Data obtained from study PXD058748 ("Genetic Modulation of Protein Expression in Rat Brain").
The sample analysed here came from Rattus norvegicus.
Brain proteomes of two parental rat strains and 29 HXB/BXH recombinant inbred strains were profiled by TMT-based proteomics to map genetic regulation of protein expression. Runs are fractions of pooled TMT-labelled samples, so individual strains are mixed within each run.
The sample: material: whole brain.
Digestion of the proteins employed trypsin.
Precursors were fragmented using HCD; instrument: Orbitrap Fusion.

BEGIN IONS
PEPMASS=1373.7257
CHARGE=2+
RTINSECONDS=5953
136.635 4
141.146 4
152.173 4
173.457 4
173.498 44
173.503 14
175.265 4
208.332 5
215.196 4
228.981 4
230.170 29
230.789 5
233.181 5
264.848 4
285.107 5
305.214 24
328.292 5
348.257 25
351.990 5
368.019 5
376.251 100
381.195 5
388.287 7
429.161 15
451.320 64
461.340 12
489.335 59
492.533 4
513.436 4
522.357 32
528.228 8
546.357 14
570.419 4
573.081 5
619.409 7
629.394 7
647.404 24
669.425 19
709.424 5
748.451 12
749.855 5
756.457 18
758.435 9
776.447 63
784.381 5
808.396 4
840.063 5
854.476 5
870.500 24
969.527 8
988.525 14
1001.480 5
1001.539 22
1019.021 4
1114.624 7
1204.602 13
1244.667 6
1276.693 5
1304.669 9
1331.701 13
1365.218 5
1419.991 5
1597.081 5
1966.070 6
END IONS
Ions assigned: 451.320 y_1 +K[+304.2071], 522.357 y_2 +A, 669.425 y_3 +F, 756.457 y_4 +S, 870.500 y_5 +N, 1001.539 y_6 +M, 1114.624 y_7 +I, 376.251 b_1 +[+304.2071]-A, 489.335 b_2 +I, 546.357 b_3 +G, 647.404 b_4 +T, 776.447 b_5 +E, 988.525 b_7 +PD, 1204.602 b_9 +TD, 629.394 b_4-H2O, 758.435 b_5-H2O, 348.257 a_1, 461.340 a_2, 619.409 a_4, 748.451 a_5, 1365.218 parent-NH3++, 429.161 int(PDTD), 528.228 int(PDTDV), 305.214 intact tag
Possible peptides:
#1 [+304.2071]-AIGTEPDTDVLSEIMNSFAK[+304.2071] - 99%
Elemental formula: C108[13C]14H198N24[15N]4O40S
Calculated monoisotopic mass: 2745.4392 Da
Precursor error: -0.9 ppm
Matched intensity: 69%
Bonds covered: 14 of 19
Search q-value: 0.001
Order taken from the database: P6-D7, T8-D9, V10-E13